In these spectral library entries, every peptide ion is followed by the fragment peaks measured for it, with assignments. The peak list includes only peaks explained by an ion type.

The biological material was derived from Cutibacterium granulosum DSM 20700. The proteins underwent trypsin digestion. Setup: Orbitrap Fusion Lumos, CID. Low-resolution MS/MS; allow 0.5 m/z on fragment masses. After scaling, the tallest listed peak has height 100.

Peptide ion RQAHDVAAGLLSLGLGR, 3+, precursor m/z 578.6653
232.1 | 8.1 (y2)
345.2 | 18.0 (y3)
389.8 | 12.4 (b7^2)
402.3 | 100.0 (y4)
403.3 | 22.8 (y4 13C)
425.4 | 18.4 (b8^2)
510.4 | 27.1 (b10^2)
515.4 | 35.6 (y5)
567.1 | 55.4 (b11^2)
572.8 | 14.9 (precursor-H2O^3)
601.3 | 14.8 (b12-H2O^2)
602.4 | 54.3 (y6)
603.2 | 20.8 (y6 13C)
610.3 | 10.3 (b12^2)
658.1 | 62.2 (b13-H2O^2)
666.9 | 20.7 (b13^2)
695.6 | 26.5 (b14^2)
715.4 | 25.6 (y7)
716.4 | 33.1 (y15-H2O^2)
752.1 | 14.8 (b15^2)
885.7 | 14.4 (y9)
956.6 | 8.7 (y10)
Match confidence: 99%

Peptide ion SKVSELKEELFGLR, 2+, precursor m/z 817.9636
315.2 | 18.2 (b3)
345.2 | 15.7 (y3)
474.3 | 8.9 (y4-H2O)
492.3 | 26.5 (y4)
496.2 | 100.0 (y8^2)
531.3 | 18.1 (b5)
605.4 | 30.1 (y5)
626.4 | 11.4 (b6-H2O)
644.4 | 45.9 (b6)
645.3 | 8.6 (b6 13C)
710.4 | 22.9 (y12^2)
734.5 | 48.5 (y6)
735.5 | 9.7 (y6 13C)
772.5 | 34.3 (b7)
774.6 | 16.4 (y13^2)
809.0 | 52.1 (precursor-H2O^2)
863.6 | 72.1 (y7)
864.5 | 28.3 (y7 13C)
883.6 | 14.2 (b8-H2O)
901.6 | 16.2 (b8)
902.6 | 8.7 (b8 13C)
991.6 | 79.9 (y8)
992.6 | 30.9 (y8 13C)
1030.6 | 25.5 (b9)
1031.6 | 9.4 (b9 13C)
1104.7 | 64.0 (y9)
1105.8 | 24.0 (y9 13C)
1143.7 | 12.0 (b10)
1144.7 | 9.8 (b10 13C)
1233.8 | 11.5 (y10)
1290.8 | 15.4 (b11)
1320.8 | 60.2 (y11)
1321.8 | 30.7 (y11 13C)
1420.0 | 9.6 (y12)
1460.9 | 24.9 (b13)
Match confidence: 99%

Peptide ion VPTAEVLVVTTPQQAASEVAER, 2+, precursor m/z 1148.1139
375.3 | 3.0 (y3)
474.3 | 2.7 (y4)
498.3 | 9.4 (b5)
593.4 | 5.6 (y11^2)
597.4 | 5.6 (b6)
603.3 | 3.8 (y5)
682.4 | 4.7 (a7)
690.3 | 7.6 (y6)
710.5 | 40.3 (b7)
711.5 | 6.7 (b7 13C)
781.6 | 2.8 (a8)
791.6 | 8.2 (b8-H2O)
793.5 | 4.4 (y15^2)
809.6 | 53.4 (b8)
810.5 | 8.7 (b8 13C)
832.5 | 4.6 (y8)
880.6 | 2.7 (a9)
908.5 | 28.9 (b9)
909.6 | 7.3 (b9 13C)
991.6 | 13.8 (b10-H2O)
1009.8 | 3.5 (b10)
1092.6 | 20.4 (b11-H2O)
1098.6 | 3.4 (y21^2)
1185.7 | 100.0 (y11)
1186.7 | 39.3 (y11 13C)
1286.7 | 48.5 (y12)
1287.7 | 20.9 (y12 13C)
1387.8 | 60.6 (y13)
1388.8 | 32.9 (y13 13C)
1468.9 | 3.8 (y14-H2O)
1486.9 | 51.7 (y14)
1487.9 | 27.9 (y14 13C)
1585.9 | 13.0 (y15)
1586.9 | 12.2 (y15 13C)
1699.0 | 5.7 (y16)
1921.1 | 5.0 (b19)
Match confidence: 99%

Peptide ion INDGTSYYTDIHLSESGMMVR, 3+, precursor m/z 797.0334
343.2 | 12.6 (b3)
593.3 | 11.4 (y5)
630.6 | 15.4 (y11^2 or y16^3)
680.4 | 17.6 (y6)
738.5 | 22.8 (y13^2 or b13-H2O^2)
809.4 | 11.6 (y7)
820.0 | 39.6 (y14^2)
896.4 | 20.0 (y8)
897.5 | 12.3 (y8 13C)
901.7 | 22.2 (y15^2)
944.8 | 44.6 (y16^2)
995.8 | 14.1 (y17^2)
1009.5 | 13.0 (y9)
1081.8 | 100.0 (y19^2)
1130.5 | 12.2 (b10)
Match confidence: 99%